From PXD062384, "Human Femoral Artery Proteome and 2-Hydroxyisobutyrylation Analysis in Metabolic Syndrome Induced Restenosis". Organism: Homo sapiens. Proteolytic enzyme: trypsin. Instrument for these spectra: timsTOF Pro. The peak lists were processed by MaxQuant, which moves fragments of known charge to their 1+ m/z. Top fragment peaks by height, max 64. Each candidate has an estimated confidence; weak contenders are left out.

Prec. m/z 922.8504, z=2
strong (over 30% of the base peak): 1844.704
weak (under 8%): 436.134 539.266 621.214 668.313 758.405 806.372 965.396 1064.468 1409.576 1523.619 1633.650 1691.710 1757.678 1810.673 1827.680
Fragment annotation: 539.27 -> y5, 668.31 -> y6 +E, 965.40 -> y8 +C(cam)H, 1064.47 -> y9 +V, 1409.58 -> y12 +GQC(cam), 1523.62 -> y13 +N, 436.13 -> b3 +C(cys)VN, 621.21 -> b5 +GQ, 1844.70 -> p
ID: C(cys)VNGQC(cam)VC(cam)HEGFMGK [40%]; another sequence or form [60%]
Precursor neutral mass: 1843.686 Da